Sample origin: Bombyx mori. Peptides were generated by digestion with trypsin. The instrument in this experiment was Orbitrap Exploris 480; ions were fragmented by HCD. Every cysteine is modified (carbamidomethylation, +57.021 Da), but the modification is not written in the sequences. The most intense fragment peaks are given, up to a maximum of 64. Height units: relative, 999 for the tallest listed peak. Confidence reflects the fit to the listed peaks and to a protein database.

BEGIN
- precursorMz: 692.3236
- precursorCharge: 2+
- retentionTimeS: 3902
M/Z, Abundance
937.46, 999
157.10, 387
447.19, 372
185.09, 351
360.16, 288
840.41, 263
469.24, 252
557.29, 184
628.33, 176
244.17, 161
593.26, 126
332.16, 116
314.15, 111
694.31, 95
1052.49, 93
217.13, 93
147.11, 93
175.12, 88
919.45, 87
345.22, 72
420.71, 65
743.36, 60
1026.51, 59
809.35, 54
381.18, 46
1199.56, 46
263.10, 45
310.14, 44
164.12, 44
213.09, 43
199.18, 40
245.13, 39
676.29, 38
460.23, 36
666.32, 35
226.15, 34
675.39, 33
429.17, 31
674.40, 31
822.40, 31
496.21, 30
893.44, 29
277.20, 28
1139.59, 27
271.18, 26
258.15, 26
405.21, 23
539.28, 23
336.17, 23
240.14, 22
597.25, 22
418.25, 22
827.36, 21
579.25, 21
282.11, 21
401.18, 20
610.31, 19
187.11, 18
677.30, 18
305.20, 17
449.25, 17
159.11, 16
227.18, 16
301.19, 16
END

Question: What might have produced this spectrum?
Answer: SPFDPPDAPDTPK
Certainty: 0.99

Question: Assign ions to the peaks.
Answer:
mz,ion
147.11,y1+
157.10,a2+
185.09,b2+
213.09,DP internal
217.13,PF-CO internal
226.15,y2-H2O+
244.17,y2+
245.13,PF internal
263.10,FD internal
310.14,DPP internal
314.15,b3-H2O+
332.16,b3+
345.22,y3+
360.16,PFD internal
381.18,PPDA internal
420.71,y8++
429.17,b4-H2O+
447.19,b4+
469.24,y9++
496.21,PDAPD internal
539.28,y5-H2O+
557.29,y5+
593.26,PPDAPD internal
597.25,PDAPDT internal
628.33,y6+
743.36,y7+
809.35,b8-H2O+
822.40,y8-H2O+
827.36,b8+
840.41,y8+
919.45,y9-H2O+
937.46,y9+
1052.49,y10+
1199.56,y11+

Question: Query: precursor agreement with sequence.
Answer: The theoretical m/z is 692.3250, which gives an error of -2.0 ppm.

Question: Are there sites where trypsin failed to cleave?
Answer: None.

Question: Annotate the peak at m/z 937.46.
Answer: m/z 937.46, ion y9+, the last 9 residues (PPDAPDTPK), charge 1+.